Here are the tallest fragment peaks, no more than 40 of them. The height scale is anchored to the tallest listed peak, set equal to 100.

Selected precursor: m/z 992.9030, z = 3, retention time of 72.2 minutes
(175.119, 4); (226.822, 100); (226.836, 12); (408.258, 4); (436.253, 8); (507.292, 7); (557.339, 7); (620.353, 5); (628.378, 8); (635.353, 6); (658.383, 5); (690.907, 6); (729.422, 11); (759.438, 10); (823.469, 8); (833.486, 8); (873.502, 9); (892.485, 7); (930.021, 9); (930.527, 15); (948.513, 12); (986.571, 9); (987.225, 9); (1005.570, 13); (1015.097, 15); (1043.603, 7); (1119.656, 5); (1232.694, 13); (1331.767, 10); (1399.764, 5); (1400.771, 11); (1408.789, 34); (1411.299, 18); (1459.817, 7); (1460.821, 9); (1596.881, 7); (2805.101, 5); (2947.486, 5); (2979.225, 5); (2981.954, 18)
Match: [TMTpro]-MAQVVDK[TMTpro]HQVNILYTAPTAIR (very high, 99%)
Modified residues: a TMTpro tag on the N-terminus and a TMTpro tag on K7; Elemental formula: C121[13C]14H224N32[15N]4O36S; Calculated mass: 2975.6876 Da; Intensity explained: 48%; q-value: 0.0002
Fragment matches:
(175.119, 4) y1; (226.822, 100) ?; (226.836, 12) ?; (408.258, 4) a1; (436.253, 8) b1; (507.292, 7) b2; (557.339, 7) y5; (620.353, 5) ?; (628.378, 8) y6; (635.353, 6) b3; (658.383, 5) ?; (690.907, 6) b7 2+; (729.422, 11) y7; (759.438, 10) b8 2+; (823.469, 8) b9 2+; (833.486, 8) b5; (873.502, 9) ?; (892.485, 7) y8; (930.021, 9) b11 2+; (930.527, 15) b11 2+ isotope; (948.513, 12) b6; (986.571, 9) b12 2+; (987.225, 9) prec-NH3 3+; (1005.570, 13) y9; (1015.097, 15) y15 2+; (1043.603, 7) ?; (1119.656, 5) ?; (1232.694, 13) y11; (1331.767, 10) y12; (1399.764, 5) ?; (1400.771, 11) ?; (1408.789, 34) ?; (1411.299, 18) ?; (1459.817, 7) y13; (1460.821, 9) y13 isotope; (1596.881, 7) y14; (2805.101, 5) ?; (2947.486, 5) ?; (2979.225, 5) ?; (2981.954, 18) ?

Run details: Peptides were produced with trypsin as the protease. Measurements were performed with Orbitrap Fusion Lumos as the instrument.